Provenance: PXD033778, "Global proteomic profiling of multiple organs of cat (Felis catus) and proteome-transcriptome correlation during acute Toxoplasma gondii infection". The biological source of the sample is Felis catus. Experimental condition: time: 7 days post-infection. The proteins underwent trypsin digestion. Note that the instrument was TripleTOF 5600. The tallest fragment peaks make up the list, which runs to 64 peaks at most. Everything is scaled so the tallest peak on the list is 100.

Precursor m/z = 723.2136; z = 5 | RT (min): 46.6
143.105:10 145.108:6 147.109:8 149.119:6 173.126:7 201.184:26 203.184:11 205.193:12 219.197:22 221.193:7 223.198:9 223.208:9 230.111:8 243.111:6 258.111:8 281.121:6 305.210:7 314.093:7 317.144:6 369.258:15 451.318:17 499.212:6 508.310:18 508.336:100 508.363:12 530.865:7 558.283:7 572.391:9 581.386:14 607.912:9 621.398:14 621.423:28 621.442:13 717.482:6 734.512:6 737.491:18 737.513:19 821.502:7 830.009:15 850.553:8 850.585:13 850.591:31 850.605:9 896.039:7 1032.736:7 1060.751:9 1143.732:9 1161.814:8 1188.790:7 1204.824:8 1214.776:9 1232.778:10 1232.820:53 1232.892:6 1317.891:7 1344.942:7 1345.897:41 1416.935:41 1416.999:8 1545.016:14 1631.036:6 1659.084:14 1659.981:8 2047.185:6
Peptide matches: {"(itraq8)-K(itraq8)LPLTALAQNMQEASTQLEDSLLGK(itraq8)": 0.99}
Precursor error: -1.5 ppm | Matched intensity: 56% | Cleavages seen: 14 of 24 | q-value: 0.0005 | Protein: Rho GTPase activating protein 17 (ARHGAP17, A0ABI7YBR3) | Residues: 67-91 | Species: Felis catus
Peak annotations: 230.111 = internal TQ | 305.210 = cleaved tag | 317.144 = internal STQ | 369.258 = b1++ | 451.318 = y1+ | 508.336 = y2+ | 530.865 = b4++ | 572.391 = b5-H2O++ | 581.386 = b5++ | 607.912 = b6-H2O++ | 621.423 = y3+ | 717.482 = y4-NH3+ | 734.512 = y4+ | 737.513 = b1+ | 821.502 = b10-NH3++ | 830.009 = b10++ | 850.591 = b2+ | 1032.736 = a4+ | 1060.751 = b4+ | 1204.824 = a6+ | 1232.820 = b6+ | 1345.897 = b7+ | 1416.935 = b8+ | 1545.016 = b9+ | 2047.185 = b13+